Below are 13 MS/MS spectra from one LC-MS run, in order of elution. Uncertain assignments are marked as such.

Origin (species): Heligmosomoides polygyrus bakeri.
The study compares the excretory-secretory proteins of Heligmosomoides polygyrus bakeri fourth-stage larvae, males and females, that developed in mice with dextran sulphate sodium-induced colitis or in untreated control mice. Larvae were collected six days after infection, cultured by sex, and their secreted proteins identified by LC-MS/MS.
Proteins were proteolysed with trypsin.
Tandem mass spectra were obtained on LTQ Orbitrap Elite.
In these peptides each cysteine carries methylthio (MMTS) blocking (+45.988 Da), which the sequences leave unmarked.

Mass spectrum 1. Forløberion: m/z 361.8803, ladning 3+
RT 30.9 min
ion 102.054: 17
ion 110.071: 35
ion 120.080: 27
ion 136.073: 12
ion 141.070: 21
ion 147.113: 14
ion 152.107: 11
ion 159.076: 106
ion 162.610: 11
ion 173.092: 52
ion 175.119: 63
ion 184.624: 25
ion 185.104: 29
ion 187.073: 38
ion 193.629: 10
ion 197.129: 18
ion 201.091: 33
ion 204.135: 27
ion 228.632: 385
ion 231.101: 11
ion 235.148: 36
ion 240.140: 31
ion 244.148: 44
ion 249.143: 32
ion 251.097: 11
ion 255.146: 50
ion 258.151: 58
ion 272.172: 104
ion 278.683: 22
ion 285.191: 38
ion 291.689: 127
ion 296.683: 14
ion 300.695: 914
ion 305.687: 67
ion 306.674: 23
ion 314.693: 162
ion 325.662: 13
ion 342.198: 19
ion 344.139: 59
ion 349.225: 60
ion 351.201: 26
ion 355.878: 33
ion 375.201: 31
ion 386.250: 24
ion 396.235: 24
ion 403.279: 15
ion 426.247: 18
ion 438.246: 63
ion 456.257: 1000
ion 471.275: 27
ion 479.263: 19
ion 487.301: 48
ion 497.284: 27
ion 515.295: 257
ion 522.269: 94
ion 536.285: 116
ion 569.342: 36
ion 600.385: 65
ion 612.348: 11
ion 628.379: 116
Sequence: unassigned
Neutral mass: 1082.619 Da

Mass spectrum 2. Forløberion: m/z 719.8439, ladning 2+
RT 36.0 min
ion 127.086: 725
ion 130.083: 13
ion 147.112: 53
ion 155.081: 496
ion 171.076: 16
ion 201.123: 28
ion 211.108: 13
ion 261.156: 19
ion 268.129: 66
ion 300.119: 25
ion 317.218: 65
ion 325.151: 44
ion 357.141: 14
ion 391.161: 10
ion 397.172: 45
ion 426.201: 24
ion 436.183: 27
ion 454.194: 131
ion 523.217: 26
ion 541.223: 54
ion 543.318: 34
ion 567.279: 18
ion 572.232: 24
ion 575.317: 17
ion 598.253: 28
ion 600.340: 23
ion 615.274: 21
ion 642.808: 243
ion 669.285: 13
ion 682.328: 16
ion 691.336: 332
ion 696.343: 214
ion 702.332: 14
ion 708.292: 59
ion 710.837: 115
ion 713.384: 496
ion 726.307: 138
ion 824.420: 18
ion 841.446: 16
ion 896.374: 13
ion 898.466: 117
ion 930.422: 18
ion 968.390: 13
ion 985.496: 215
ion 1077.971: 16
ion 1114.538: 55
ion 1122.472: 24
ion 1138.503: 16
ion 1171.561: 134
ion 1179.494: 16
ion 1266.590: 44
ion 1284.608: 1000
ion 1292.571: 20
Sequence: (-17.03)-QLNDSGPYMRFK (possible, 55%)
Neutral mass: 1437.673 Da
Annotated peaks: y1 = 147.112 | y6 = 841.446 | y7 = 898.466 | y8 = 985.496 | b4 = 454.194 | b5 = 541.223 | b6 = 598.253 | b11 = 1292.571 | y6-17 = 824.420 | b4-18 = 436.183 | b5-18 = 523.217 | a4 = 426.201 | parent-18^2+ = 710.837

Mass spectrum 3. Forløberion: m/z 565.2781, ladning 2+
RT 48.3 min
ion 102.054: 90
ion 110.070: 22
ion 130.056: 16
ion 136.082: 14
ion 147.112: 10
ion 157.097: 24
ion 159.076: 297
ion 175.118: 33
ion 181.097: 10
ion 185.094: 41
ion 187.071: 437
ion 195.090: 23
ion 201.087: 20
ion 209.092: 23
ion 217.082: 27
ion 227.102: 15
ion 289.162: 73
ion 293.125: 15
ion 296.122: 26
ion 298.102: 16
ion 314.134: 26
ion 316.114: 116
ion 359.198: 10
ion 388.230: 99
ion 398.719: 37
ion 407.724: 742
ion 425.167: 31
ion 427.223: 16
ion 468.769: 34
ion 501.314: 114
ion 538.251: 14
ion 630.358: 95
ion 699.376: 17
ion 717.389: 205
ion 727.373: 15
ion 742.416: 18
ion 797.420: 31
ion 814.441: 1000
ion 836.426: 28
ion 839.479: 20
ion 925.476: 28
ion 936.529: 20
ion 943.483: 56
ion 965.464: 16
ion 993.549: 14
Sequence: unidentified
Neutral mass: 1128.542 Da

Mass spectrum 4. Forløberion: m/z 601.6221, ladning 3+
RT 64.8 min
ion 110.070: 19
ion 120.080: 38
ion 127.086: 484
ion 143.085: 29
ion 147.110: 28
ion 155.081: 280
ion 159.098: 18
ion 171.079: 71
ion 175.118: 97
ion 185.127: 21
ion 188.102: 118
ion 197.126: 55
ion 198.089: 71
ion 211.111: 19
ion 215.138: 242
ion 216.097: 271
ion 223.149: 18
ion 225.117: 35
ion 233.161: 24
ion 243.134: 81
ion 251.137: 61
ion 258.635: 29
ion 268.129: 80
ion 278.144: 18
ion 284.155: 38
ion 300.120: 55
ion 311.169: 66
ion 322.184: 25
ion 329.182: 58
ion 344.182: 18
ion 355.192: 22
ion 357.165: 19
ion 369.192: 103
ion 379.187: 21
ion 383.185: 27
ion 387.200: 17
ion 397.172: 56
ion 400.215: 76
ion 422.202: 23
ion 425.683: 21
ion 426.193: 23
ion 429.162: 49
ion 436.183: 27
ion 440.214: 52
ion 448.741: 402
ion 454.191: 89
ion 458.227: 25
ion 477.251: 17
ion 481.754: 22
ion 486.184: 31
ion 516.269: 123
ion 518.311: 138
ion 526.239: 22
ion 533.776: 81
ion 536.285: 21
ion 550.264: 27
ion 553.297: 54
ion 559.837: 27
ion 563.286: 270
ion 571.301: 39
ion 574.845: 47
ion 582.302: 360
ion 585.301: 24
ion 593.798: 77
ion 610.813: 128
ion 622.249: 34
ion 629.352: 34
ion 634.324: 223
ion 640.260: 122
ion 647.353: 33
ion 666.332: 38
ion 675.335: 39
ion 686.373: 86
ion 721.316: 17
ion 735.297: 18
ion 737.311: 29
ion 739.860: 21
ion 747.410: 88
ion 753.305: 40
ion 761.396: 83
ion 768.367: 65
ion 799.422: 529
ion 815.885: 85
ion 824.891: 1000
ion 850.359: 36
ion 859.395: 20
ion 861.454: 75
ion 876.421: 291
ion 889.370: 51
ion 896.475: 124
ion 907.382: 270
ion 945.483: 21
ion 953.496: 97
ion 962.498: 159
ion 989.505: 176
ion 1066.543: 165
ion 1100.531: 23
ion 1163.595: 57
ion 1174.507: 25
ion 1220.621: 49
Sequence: unknown
Neutral mass: 1801.844 Da

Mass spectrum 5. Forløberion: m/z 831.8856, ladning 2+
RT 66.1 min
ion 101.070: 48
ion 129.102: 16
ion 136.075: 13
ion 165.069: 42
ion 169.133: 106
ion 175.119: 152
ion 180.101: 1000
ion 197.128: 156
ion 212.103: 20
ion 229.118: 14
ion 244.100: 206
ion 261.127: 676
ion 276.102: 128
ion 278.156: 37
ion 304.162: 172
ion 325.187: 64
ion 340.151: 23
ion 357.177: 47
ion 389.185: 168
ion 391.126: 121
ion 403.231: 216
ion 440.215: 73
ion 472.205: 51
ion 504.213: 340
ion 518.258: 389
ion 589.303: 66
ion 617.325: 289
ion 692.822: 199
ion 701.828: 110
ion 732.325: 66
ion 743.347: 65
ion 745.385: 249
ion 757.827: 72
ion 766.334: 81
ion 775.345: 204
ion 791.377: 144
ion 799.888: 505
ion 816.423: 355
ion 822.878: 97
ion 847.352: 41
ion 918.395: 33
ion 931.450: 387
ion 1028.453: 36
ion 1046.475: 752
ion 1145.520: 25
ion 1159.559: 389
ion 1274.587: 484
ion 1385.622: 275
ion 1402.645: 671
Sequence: no confident match
Neutral mass: 1661.757 Da

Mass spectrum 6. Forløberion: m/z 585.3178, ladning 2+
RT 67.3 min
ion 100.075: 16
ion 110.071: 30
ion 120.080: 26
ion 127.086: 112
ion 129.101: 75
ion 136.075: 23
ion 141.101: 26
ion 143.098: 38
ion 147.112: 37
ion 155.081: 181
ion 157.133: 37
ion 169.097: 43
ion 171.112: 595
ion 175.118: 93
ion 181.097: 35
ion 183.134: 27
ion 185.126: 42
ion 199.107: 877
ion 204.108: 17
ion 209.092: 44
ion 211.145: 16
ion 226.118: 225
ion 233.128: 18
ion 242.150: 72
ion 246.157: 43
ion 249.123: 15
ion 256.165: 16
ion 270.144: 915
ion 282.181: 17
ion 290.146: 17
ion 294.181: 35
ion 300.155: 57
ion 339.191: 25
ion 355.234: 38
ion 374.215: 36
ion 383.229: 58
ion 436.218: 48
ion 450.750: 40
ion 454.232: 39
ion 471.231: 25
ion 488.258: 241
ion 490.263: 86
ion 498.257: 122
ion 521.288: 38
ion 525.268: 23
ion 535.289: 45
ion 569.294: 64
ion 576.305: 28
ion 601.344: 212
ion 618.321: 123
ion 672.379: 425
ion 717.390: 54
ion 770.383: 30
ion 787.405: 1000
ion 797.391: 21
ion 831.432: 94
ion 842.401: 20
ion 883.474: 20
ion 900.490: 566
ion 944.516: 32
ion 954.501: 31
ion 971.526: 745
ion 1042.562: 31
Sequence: TPALGGSGGPSLR (likely, 75%)
Neutral mass: 1168.621 Da
Annotated peaks: y1 = 175.118 | y9 = 787.405 | y10 = 900.490 | y10^2+ = 450.750 | y11 = 971.526 | b2 = 199.107 | b3 = 270.144 | b4 = 383.229 | y9-17 = 770.383 | y11-17 = 954.501 | b2-18 = 181.097 | a2 = 171.112 | a3 = 242.150 | a4 = 355.234 | internal GP-28 = 127.086 | internal PA-28 = 141.101 | internal GP = 155.081 | internal PA = 169.097 | internal PAL = 282.181

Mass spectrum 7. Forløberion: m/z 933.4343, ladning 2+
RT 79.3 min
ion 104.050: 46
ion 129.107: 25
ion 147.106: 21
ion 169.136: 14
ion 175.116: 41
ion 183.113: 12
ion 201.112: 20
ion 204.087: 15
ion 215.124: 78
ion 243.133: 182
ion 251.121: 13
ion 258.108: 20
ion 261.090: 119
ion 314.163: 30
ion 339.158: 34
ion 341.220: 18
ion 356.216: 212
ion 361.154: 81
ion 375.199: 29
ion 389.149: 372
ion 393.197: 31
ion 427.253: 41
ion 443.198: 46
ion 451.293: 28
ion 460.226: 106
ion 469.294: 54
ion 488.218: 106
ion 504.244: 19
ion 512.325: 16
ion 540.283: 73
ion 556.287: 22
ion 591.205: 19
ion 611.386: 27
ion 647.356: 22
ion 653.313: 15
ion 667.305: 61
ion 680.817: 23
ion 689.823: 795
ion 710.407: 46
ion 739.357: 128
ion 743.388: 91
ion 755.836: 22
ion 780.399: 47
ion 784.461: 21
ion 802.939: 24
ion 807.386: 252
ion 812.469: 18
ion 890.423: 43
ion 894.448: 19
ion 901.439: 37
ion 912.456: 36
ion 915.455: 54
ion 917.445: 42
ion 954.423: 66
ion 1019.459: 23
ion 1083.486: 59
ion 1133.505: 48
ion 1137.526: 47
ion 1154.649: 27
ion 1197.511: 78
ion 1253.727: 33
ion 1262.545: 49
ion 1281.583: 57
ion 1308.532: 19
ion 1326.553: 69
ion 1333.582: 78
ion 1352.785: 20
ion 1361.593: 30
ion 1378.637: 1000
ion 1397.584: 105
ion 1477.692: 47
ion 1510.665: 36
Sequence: GAMEVPGSGYHIYEAER (probable, 90%)
Neutral mass: 1864.854 Da
Annotated peaks: y1 = 175.116 | y3 = 375.199 | y4 = 504.244 | y5 = 667.305 | y6 = 780.399 | y7 = 917.445 | y9 = 1137.526 | y11 = 1281.583 | y12 = 1378.637 | y12^2+ = 689.823 | y13 = 1477.692 | y13^2+ = 739.357 | b4 = 389.149 | b5 = 488.218 | y12-17 = 1361.593 | y12-18^2+ = 680.817 | a4 = 361.154 | a5 = 460.226 | internal ME = 261.090

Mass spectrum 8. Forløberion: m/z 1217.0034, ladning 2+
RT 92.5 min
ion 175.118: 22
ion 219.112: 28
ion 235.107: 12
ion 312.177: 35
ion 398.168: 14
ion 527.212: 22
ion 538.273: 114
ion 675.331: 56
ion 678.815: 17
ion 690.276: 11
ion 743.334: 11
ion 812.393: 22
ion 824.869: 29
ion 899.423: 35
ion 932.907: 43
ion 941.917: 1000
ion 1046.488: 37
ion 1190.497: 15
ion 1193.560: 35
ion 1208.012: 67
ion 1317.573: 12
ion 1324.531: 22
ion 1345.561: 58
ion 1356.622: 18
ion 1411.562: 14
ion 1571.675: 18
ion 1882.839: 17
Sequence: no confident match
Neutral mass: 2431.992 Da

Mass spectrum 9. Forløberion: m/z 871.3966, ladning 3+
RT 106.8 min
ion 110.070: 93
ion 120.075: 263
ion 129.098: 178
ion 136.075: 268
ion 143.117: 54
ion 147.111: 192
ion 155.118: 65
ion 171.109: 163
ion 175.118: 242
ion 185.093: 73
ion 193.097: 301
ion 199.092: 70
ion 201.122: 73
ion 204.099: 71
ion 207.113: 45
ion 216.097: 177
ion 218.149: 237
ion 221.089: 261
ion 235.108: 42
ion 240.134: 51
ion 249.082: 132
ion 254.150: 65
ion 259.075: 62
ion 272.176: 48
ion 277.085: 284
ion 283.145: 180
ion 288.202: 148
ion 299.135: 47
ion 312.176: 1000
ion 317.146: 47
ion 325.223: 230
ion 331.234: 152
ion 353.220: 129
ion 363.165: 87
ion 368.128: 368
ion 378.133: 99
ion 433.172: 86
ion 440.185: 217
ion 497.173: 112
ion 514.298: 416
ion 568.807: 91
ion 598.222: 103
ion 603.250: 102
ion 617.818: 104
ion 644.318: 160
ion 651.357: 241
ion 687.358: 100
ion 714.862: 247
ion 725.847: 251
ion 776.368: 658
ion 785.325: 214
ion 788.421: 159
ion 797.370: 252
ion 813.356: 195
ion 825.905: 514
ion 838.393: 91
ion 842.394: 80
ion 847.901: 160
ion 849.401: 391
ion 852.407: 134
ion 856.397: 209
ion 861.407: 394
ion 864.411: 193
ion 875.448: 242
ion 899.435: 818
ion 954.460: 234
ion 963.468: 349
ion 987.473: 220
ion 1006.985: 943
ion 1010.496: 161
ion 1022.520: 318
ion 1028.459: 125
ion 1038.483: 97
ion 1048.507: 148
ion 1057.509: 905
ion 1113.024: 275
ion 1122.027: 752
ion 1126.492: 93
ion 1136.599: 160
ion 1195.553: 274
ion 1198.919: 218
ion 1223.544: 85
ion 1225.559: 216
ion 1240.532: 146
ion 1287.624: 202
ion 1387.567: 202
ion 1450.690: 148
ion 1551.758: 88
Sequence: no peptide assigned
Neutral mass: 2611.168 Da

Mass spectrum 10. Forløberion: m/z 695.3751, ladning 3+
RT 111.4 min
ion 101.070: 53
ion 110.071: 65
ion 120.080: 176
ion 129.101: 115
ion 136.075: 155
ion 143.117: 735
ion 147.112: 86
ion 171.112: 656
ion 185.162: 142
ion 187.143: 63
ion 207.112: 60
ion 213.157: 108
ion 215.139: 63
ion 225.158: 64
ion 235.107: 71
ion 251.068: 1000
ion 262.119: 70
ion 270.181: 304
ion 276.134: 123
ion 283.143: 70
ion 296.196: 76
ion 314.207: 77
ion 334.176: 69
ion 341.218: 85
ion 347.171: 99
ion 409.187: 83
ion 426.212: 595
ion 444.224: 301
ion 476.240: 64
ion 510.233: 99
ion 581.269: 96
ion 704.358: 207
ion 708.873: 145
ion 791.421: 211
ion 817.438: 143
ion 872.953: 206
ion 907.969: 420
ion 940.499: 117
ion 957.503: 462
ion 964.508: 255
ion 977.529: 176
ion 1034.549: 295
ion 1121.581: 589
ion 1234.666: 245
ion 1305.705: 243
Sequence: AVVAYFQALSGPEYEALKK (confident, 99%)
Neutral mass: 2083.103 Da
Annotated peaks: y1 = 147.112 | y8 = 977.529 | y9 = 1034.549 | y10 = 1121.581 | y11 = 1234.666 | y12 = 1305.705 | y16^2+ = 907.969 | y17^2+ = 957.503 | b2 = 171.112 | b3 = 270.181 | b4 = 341.218 | y1-18 = 129.101 | y13-17^2+ = 708.873 | a2 = 143.117 | internal AY-28 = 207.112 | internal AY = 235.107 | internal FQ = 276.134 | internal VAY = 334.176 | internal FQA = 347.171 | internal AYFQ = 510.233 | imm. Q = 101.070 | imm. F = 120.080 | imm. Y = 136.075

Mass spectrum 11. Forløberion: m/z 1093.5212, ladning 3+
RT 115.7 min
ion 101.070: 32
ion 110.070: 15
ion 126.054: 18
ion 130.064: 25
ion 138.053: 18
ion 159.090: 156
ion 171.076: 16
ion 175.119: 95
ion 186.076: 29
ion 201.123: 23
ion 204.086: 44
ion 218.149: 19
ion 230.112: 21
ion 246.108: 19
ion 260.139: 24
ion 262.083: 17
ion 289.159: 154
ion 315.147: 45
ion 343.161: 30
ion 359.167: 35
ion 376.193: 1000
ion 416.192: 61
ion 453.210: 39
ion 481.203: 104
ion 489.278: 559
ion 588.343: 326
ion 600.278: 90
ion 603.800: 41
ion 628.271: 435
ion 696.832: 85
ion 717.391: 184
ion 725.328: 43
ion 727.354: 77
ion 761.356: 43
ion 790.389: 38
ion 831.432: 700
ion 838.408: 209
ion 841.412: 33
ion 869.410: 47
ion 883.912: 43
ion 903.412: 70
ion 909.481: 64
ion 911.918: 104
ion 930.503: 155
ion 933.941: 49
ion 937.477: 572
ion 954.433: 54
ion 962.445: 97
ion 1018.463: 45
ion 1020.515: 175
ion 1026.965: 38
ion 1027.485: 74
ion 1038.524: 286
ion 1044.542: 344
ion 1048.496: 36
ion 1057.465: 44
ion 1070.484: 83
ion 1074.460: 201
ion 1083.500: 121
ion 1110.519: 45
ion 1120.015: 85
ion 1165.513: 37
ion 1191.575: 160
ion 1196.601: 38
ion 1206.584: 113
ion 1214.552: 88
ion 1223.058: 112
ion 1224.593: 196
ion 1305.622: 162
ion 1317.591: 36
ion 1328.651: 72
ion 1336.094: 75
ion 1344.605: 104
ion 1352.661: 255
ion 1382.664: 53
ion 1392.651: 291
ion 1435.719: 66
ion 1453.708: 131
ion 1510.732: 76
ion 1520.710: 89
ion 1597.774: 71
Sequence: unknown
Neutral mass: 3277.542 Da

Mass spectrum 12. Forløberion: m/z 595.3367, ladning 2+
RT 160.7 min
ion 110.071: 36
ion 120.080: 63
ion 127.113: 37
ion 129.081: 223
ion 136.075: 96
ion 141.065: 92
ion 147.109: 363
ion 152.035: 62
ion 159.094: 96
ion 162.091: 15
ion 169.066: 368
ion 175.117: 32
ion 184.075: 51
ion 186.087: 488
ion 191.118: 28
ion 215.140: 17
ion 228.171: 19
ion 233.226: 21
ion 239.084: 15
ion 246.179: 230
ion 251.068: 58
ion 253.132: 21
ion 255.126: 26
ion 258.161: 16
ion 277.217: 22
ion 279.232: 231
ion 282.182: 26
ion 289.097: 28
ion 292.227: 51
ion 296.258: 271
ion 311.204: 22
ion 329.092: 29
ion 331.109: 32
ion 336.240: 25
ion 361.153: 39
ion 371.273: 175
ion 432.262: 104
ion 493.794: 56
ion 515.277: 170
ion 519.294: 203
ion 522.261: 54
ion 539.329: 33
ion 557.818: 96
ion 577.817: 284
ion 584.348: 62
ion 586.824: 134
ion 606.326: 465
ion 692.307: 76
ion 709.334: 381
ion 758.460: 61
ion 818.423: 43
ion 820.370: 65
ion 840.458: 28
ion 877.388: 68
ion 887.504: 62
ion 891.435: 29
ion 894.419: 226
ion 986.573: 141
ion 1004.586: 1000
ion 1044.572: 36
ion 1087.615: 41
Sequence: unidentified
Neutral mass: 1188.659 Da

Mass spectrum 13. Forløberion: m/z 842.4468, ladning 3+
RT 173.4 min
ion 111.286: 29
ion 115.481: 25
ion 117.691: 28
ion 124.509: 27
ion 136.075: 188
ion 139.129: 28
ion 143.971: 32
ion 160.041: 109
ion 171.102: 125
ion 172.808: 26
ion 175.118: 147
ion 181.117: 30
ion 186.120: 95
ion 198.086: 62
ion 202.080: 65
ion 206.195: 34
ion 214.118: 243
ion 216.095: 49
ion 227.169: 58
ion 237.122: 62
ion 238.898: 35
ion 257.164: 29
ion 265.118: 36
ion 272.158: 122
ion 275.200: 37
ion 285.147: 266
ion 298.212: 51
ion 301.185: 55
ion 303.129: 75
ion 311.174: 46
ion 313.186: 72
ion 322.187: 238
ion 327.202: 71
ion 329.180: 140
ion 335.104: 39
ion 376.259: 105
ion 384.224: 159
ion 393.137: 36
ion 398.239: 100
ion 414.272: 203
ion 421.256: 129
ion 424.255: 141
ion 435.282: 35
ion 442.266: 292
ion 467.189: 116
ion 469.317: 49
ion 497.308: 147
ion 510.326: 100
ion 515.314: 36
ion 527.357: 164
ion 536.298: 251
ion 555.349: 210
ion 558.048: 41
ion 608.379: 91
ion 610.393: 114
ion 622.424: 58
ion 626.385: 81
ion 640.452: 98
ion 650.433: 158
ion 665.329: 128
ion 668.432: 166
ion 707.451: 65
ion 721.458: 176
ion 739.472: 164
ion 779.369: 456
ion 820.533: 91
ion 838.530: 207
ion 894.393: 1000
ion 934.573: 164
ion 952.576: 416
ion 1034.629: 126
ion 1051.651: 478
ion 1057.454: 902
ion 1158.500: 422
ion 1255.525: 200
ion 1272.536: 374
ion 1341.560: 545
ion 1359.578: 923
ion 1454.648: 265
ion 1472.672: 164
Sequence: unidentified
Neutral mass: 2524.319 Da
Part of the spectrum fits: LGTGLLLAVNVLSNTYDNEDVFR, 3+, precursor 841.77. Ions: y1 = 175.118 | b3 = 272.158 | y2 = 322.187 | b4 = 329.180 | y3 = 421.256 | b5 = 442.266 | b6 = 555.349 | y5 = 665.329 | b7 = 668.432 | b8 = 739.472 | y6 = 779.369 | y7 = 894.393 | b11 = 1051.651 | y8 = 1057.454 | y9 = 1158.500 | y11 = 1359.578 | y12 = 1472.672